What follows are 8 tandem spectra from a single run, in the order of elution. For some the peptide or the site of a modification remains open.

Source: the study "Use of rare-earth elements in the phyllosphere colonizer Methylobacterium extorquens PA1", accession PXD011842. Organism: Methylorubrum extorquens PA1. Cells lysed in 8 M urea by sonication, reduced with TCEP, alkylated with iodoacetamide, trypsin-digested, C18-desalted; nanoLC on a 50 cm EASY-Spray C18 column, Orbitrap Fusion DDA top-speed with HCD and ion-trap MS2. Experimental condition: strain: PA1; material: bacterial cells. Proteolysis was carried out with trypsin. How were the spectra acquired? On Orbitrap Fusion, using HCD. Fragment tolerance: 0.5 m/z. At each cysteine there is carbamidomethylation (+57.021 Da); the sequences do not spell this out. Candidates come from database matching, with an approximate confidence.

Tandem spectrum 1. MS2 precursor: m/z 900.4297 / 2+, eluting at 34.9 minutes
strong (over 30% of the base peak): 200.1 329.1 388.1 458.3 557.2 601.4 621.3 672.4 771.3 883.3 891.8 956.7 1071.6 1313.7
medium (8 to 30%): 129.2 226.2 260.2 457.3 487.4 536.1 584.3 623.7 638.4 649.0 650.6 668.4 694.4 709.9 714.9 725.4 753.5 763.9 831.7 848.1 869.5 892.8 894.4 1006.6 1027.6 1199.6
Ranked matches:
* TSAQVNQN[+0.9840]GQVDVEGPR [0.98]
Chemical formula: C72H118N24O30
Precursor mass error: +0.2 ppm
Matched intensity: 53%
Order not shown by the fragments: T1-A3, G9-Q10, G15-R17
Peak identities:
b3: 260.2
y3: 329.1
b4: 388.1
y4: 458.3
b5: 487.4
y5: 557.2
b6-NH3: 584.3
b6: 601.4
y6: 672.4
y7-H2O: 753.5
y7: 771.3
precursor-H2O^2: 891.8
y9: 956.7
y10: 1071.6
y11: 1199.6
y12: 1313.7

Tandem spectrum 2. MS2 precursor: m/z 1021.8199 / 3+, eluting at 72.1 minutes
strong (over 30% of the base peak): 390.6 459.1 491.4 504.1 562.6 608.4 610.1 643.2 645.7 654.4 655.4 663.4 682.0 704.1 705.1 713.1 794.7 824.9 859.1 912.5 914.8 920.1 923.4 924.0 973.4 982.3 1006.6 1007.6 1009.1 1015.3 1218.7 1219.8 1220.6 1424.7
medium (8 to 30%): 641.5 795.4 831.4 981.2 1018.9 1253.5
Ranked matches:
* HRLGTDQ[+0.9840]AQDTTVYEEPDPGFFVNIGR [0.40]
* HRLGTDQAQ[+0.9840]DTTVYEEPDPGFFVNIGR [0.35]
* other [0.25]
Peak identities (first sequence):
y4: 459.1
b10^2: 562.6
b12^2 or b6-NH3: 663.4
b13^2: 713.1
b14^2: 794.7
b15^2: 859.1
b16^2: 923.4
y9: 1006.6
y11: 1218.7
b22^2: 1253.5
b13: 1424.7

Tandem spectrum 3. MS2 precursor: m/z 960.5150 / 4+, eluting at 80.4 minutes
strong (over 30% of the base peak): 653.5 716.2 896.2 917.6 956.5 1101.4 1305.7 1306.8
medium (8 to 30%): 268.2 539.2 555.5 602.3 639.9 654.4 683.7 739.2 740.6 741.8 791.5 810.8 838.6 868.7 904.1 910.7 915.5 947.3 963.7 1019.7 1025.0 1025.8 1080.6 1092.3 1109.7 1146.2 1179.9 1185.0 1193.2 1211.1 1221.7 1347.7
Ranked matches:
* [+43.0058]-LSPGDKVIAGESVDVKPGNAAPIGSMPVGTIVHNVELK [0.30]
* other [0.70]
Peak identities:
y10^2: 555.5
y5: 602.3
y12^2: 653.5
b22^3: 716.2
y6: 739.2
b7: 740.6
y7: 838.6
b17^2: 868.7
y17^2: 896.2
y27^3: 910.7
b30^3 or b10-H2O: 963.7
b21^2: 1025.0
y22^2: 1101.4
y10: 1109.7
b25-H2O^2: 1193.2
y12: 1305.7
y12 13C: 1306.8

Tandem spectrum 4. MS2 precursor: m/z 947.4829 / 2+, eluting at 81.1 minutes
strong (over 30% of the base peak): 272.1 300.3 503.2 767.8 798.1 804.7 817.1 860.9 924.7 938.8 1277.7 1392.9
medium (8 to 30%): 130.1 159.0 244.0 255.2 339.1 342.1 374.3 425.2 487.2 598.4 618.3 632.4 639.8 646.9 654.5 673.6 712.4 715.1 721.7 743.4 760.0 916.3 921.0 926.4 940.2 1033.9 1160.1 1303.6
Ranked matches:
* WLTTN[+0.9840]GFLDKVDENLK [0.75]
* other [0.25]
Peak identities:
y1-NH3: 130.1
a2: 272.1
b2: 300.3
y3: 374.3
y4: 503.2
y5: 618.3
y11^2: 639.8
y14^2: 798.1
b8-H2O: 916.3
precursor-H2O^2: 938.8
y11: 1277.7
y12: 1392.9

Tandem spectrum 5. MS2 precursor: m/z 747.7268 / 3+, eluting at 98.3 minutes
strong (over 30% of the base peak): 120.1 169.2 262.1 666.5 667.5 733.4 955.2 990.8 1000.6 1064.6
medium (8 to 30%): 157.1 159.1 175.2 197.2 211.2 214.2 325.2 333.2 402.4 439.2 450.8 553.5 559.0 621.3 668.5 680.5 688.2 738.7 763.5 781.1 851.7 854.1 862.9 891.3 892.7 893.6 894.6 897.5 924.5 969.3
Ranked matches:
* [+43.0058]-AFAPGRLPFPLMHIDTTWK [0.35]
* other [0.65]
Peak identities:
imm(F): 120.1
imm(W): 159.1
b2: 262.1
y2 or b3: 333.2
y7^2: 450.8
y10^2: 621.3
y6: 763.5
b15^2: 854.1
y15-H2O^2: 897.5
y16^2 or b17^2: 955.2
y17^2: 990.8
b9: 1000.6

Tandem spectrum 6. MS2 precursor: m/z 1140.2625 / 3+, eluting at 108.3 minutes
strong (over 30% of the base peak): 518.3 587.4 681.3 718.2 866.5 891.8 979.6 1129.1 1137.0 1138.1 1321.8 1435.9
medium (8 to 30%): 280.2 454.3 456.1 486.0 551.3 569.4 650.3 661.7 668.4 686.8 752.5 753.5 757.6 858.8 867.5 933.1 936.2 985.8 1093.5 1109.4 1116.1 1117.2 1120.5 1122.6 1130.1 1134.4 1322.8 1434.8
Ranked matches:
* TTTTSLVATLLDAGNLDPTVIN[+0.9840]GGIINAYGTNAR [0.45]
* TTTTSLVATLLDAGNLDPTVINGGIIN[+0.9840]AYGTNAR [0.05]
* other [0.50]
Peak identities (first sequence):
y5: 518.3
b6-H2O: 587.4
y13^2: 661.7
y6: 681.3
y14^2: 718.2
y7: 752.5
y8: 866.5
y8 13C: 867.5
y9: 979.6
precursor-H2O^3: 1134.4
y13: 1321.8
y14: 1434.8
y14 13C: 1435.9

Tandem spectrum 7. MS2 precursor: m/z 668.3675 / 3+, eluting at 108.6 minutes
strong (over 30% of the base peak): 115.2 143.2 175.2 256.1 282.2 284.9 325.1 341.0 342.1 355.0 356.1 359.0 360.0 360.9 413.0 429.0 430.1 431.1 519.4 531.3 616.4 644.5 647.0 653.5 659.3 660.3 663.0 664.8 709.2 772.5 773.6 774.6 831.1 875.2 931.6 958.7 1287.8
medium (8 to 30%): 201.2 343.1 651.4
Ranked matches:
* [+43.0058]-VLSLMESEISVLQVEKR [0.85]
* other [0.15]
Chemical formula: C86H151N23O29S
Precursor mass error: +1.9 ppm
Matched intensity: 38%
Order not shown by the fragments: S7-I9, S10-V11, V14-K16
Peak identities:
a1: 115.2
b1: 143.2
y1: 175.2
b2: 256.1
y11^3: 430.1
y4: 531.3
b11^2: 616.4
y11^2: 644.5
y5: 659.3
y12^2: 709.2
y6: 772.5
y13^2: 774.6
y14^2: 831.1
y8: 958.7
y11: 1287.8

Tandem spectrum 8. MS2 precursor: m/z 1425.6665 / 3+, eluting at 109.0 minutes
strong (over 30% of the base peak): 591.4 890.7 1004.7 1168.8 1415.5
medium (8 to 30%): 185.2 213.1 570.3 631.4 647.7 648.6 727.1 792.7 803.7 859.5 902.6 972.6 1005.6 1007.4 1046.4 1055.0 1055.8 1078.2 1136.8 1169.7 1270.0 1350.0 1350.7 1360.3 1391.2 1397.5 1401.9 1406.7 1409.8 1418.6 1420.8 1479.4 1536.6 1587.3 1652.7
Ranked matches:
* LVEDLCEIMTDGSLCAMGGLTPMPVMSAITNFPEDFRR as its M+1 isotope [0.35]
* LVEDLCEIMTDGSLCAMGGLTPMPVMSAITN[+0.9840]FPEDFRR [0.05]
* other [0.60]
Peak identities (first sequence):
a2: 185.2
b2: 213.1
b5: 570.3
y9^2: 591.4
y12^2: 727.1
y13^2: 792.7
b7: 859.5
y15^2: 890.7
b8: 972.6
y17^2: 1004.7
y18^2: 1055.0
y21^2: 1168.8
y23^2: 1270.0
y24^2: 1350.0
y25-H2O^2: 1397.5